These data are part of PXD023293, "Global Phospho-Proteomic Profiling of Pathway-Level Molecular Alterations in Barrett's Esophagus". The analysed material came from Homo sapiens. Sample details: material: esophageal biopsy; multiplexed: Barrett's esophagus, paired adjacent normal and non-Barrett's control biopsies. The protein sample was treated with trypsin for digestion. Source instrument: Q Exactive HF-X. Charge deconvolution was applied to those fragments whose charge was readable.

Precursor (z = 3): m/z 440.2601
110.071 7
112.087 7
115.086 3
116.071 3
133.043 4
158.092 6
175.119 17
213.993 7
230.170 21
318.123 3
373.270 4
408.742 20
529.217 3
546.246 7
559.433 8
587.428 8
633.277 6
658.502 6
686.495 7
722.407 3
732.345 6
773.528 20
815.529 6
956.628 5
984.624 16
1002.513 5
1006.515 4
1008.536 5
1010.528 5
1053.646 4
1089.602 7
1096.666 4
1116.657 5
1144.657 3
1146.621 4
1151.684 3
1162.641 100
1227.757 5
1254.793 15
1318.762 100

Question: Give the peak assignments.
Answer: {"175.119": "y(1)", "546.246": "y(4)", "633.277": "y(5)", "732.345": "y(6)", "587.428": "b(1)", "686.495": "b(2)", "773.528": "b(3)", "984.624": "b(5)", "1144.657": "b(6)", "158.092": "y(1)-NH3", "318.123": "y(2)-NH3", "529.217": "y(4)-NH3", "559.433": "a(1)", "658.502": "a(2)", "956.628": "a(5)", "1116.657": "a(6)", "1318.762": "parent", "112.087": "imm R-NH3", "133.043": "imm C(cam)", "230.170": "cleaved tag"}

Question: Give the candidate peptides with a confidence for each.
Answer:
1) [+229.1629]-K[+229.1629]VSPNC[+57.0215]R	99%

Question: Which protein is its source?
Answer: E3 ubiquitin-protein ligase XIAP (XIAP, P98170), residues 85 to 91.

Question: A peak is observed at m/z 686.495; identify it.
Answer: The peak at m/z 686.495 is assigned to b(2), which represents the first 2 residues (KV), charge 1+.

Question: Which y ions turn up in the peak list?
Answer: y1, y4, y5 and y6.